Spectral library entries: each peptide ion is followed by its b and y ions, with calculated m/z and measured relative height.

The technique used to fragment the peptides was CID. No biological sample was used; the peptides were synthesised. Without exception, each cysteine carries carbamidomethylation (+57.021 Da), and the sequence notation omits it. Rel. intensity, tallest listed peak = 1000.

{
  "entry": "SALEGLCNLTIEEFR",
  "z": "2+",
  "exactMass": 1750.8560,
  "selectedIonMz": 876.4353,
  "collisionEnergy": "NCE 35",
  "msms": [[272.160,20,"b3"],[322.187,180,"y2"],[401.203,80,"b4"],[451.230,230,"y3"],[458.225,60,"b5"],[571.309,190,"b6"],[580.273,990,"y4"],[591.285,40,"y9++"],[647.827,30,"y10++"],[676.337,90,"y11++"],[693.357,380,"y5"],[731.339,270,"b7"],[740.859,280,"y12++"],[794.404,890,"y6"],[797.401,740,"y13++"],[832.919,40,"y14++"],[845.382,100,"b8"],[907.488,300,"y7"],[958.466,320,"b9"],[1021.531,850,"y8"],[1059.514,130,"b10"],[1172.598,290,"b11"],[1181.562,1000,"y9"],[1294.646,180,"y10"],[1301.641,160,"b12"],[1351.667,560,"y11"],[1430.683,110,"b13"],[1480.710,70,"y12"],[1577.752,70,"b14"]]
}

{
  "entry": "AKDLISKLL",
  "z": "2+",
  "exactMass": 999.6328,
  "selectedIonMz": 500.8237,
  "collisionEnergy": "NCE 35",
  "msms": [[200.139,280,"b2"],[245.186,190,"y2"],[314.687,20,"b6++"],[315.166,190,"b3"],[373.281,120,"y3"],[378.734,60,"b7++"],[401.258,20,"y7++"],[428.250,220,"b4"],[435.276,1000,"b8++"],[460.313,560,"y4"],[465.305,220,"y8++"],[541.334,390,"b5"],[573.397,370,"y5"],[628.366,110,"b6"],[686.481,300,"y6"],[756.461,450,"b7"],[801.508,780,"y7"],[869.545,170,"b8"]]
}

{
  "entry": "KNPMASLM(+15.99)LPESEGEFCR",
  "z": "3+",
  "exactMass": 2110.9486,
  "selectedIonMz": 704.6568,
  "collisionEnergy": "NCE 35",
  "msms": [[236.123,20,"b4++"],[243.145,20,"b2"],[271.641,10,"b5++"],[306.134,10,"y4++"],[315.157,10,"b6++"],[335.150,40,"y2"],[340.198,30,"b3"],[371.699,20,"b7++"],[399.166,20,"y6++"],[442.682,50,"y7++"],[445.217,110,"b8++"],[471.238,60,"b4"],[482.218,140,"y3"],[501.759,200,"b9++"],[507.203,20,"y8++"],[542.276,130,"b5"],[550.286,50,"b10++"],[555.730,1000,"y9++"],[611.261,110,"y4"],[612.272,450,"y10++"],[614.807,280,"b11++"],[629.308,100,"b6"],[658.323,170,"b12++"],[668.282,510,"y5"],[685.789,300,"y11++"],[722.844,210,"b13++"],[742.392,200,"b7"],[751.355,90,"b14++"],[785.847,80,"y13++"],[797.325,150,"y6"],[815.876,170,"b15++"],[821.366,110,"y14++"],[884.357,200,"y7"],[886.886,230,"y15++"],[889.427,270,"b8"],[935.413,180,"y16++"],[969.426,160,"b17++"],[992.434,180,"y17++"],[1002.511,420,"b9"],[1013.399,90,"y8"],[1110.452,440,"y9"],[1223.536,50,"y10"],[1228.606,30,"b11"]]
}

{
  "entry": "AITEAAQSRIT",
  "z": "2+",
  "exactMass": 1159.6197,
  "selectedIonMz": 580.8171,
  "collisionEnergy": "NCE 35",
  "msms": [[233.150,90,"y2"],[389.251,60,"y3"],[415.219,10,"b4"],[464.746,660,"b9++"],[476.283,90,"y4"],[486.256,40,"b5"],[488.757,80,"y9++"],[521.288,1000,"b10++"],[545.299,60,"y10++"],[557.293,50,"b6"],[604.341,60,"y5"],[675.378,50,"y6"],[685.352,50,"b7"],[746.416,40,"y7"],[772.384,50,"b8"],[875.458,10,"y8"],[928.485,630,"b9"],[976.506,30,"y9"],[1041.569,70,"b10"]]
}

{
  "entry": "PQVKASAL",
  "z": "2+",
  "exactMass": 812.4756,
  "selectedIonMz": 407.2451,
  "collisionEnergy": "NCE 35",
  "msms": [[132.102,90,"y1"],[203.139,70,"y2"],[226.119,520,"b2"],[227.145,50,"b4++"],[262.663,30,"b5++"],[290.171,10,"y3"],[306.179,340,"b6++"],[325.187,170,"b3"],[341.698,290,"b7++"],[358.719,70,"y7++"],[361.208,30,"y4"],[453.282,60,"b4"],[489.303,200,"y5"],[524.319,90,"b5"],[588.372,1000,"y6"],[611.351,130,"b6"],[682.388,220,"b7"],[716.430,220,"y7"]]
}

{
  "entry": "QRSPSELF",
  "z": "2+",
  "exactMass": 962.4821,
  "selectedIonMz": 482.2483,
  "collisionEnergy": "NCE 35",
  "msms": [[166.086,350,"y1"],[279.170,210,"y2"],[285.167,50,"b2"],[343.167,80,"b6++"],[372.199,40,"b3"],[399.709,1000,"b7++"],[408.213,80,"y3"],[418.219,10,"y7++"],[469.252,10,"b4"],[556.284,30,"b5"],[592.298,30,"y5"],[679.330,60,"y6"],[685.326,380,"b6"],[798.410,550,"b7"]]
}

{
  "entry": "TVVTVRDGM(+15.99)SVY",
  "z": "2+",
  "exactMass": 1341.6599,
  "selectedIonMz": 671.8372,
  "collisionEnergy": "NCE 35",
  "msms": [[201.123,20,"b2"],[281.150,10,"y2"],[300.192,30,"b3"],[368.182,20,"y3"],[401.239,20,"b4"],[488.250,60,"b9++"],[500.308,30,"b5"],[515.217,10,"y4"],[531.766,180,"b10++"],[572.238,1000,"y5"],[581.300,330,"b11++"],[656.409,70,"b6"],[687.265,20,"y6"],[771.436,20,"b7"],[843.367,90,"y7"],[942.435,40,"y8"],[975.493,80,"b9"],[1043.483,90,"y9"],[1062.525,60,"b10"],[1142.551,80,"y10"],[1161.593,60,"b11"]]
}